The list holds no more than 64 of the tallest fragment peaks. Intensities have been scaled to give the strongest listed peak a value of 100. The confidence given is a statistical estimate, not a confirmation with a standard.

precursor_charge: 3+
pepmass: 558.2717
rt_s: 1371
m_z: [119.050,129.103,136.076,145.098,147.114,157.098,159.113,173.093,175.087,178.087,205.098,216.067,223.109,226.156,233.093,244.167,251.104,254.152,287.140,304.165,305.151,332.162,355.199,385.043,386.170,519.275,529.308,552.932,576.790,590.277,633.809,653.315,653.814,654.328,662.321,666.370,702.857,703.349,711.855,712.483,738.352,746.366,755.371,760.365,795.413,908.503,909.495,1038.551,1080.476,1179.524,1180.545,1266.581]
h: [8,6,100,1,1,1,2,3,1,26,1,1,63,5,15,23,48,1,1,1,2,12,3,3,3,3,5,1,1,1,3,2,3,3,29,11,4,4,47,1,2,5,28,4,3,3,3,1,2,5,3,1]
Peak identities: 147.114 (y1 +K) | 244.167 (y2 +P) | 529.308 (y4 +RE) | 666.370 (y5 +H) | 795.413 (y6 +E) | 908.503 (y7 +L) | 519.275 (y8++ +E) | 576.790 (y9++ +D) | 633.809 (y10++ +N) | 662.321 (y11++ +G) | 711.855 (y12++ +V) | 755.371 (y13++ +S) | 251.104 (b2 +YS) | 129.103 (y1-H2O) | 226.156 (y2-H2O) | 355.199 (y3-H2O) | 653.315 (y11-H2O++) | 653.814 (y11-NH3++) | 703.349 (y12-NH3++) | 746.366 (y13-H2O++) | 233.093 (b2-H2O) | 332.162 (b3-H2O) | 223.109 (a2) | 157.098 (internal VG) | 386.170 (internal VGND) | 136.076 (imm Y)
Interpretation: YSVGNDELEHREPK
Reliability: very strong
Close rivals: none found
Mods: none
Chemical formula: C71H109N21O26
Calculated monoisotopic mass: 1671.7853 Da
Mass error: +4.8 ppm
Cleavages seen: 12 of 13
Protein match: Sterile alpha motif domain-containing protein 15 (SAMD15, Q9P1V8)
Residues the ladder does not order: R11-E12

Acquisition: The biological source of the sample is Homo sapiens. Protein digestion was performed with trypsin. MS/MS fragmentation: HCD.